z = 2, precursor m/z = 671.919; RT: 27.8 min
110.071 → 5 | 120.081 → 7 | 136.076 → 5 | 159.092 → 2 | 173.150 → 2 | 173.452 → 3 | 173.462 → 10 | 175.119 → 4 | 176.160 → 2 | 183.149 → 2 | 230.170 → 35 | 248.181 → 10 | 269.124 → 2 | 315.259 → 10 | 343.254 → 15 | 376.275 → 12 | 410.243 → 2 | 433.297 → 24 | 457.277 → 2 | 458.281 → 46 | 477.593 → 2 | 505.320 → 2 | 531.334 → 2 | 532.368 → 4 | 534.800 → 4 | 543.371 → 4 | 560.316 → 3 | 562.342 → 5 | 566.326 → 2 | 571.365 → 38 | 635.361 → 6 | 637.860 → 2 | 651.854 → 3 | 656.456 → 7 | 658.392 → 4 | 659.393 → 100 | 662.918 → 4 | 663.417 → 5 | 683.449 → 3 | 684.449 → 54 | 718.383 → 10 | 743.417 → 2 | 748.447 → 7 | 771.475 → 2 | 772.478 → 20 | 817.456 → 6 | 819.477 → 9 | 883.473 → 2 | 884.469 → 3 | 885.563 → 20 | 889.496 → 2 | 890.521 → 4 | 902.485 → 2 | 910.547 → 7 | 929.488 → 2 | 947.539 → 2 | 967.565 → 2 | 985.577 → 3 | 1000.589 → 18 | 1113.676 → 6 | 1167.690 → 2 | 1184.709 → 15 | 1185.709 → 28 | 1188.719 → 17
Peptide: [+229.1629]-IDLLPEGK[+229.1629]
Match confidence: 0.99
PTMs: a TMT 6/10/11-plex tag on the N-terminus and a TMT 6/10/11-plex tag on K8
Formula: C56[13C]8H109N11[15N]2O17
Monoisotopic mass: 1341.8273 Da
Matched intensity: 66%
Backbone bonds with an ion: 7 of 7
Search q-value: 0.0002
From protein: Selenocysteine-specific elongation factor (EEFSEC, P57772)
Residues: 148-155
Precursor neutral mass: 1341.823 Da
What each peak is:
| m/z | ion |
|---|---|
| 376.275 | y1 |
| 433.297 | y2 |
| 562.342 | y3 |
| 659.393 | y4 |
| 772.478 | y5 |
| 885.563 | y6 |
| 1000.589 | y7 |
| 343.254 | b1 |
| 458.281 | b2 |
| 571.365 | b3 |
| 684.449 | b4 |
| 910.547 | b6 |
| 967.565 | b7 |
| 315.259 | a1 |
| 543.371 | a3 |
| 656.456 | a4 |
| 662.918 | prec-H2O²⁺ |
| 230.170 | whole tag |
| 663.417 | prec-H2O²⁺ iso1 |

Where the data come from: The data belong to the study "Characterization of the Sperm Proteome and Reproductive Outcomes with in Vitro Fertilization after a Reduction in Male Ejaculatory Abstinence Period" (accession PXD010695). Taxonomy: Homo sapiens. Cleavage enzyme: trypsin. Mass spectrometer Orbitrap Fusion, fragmentation HCD.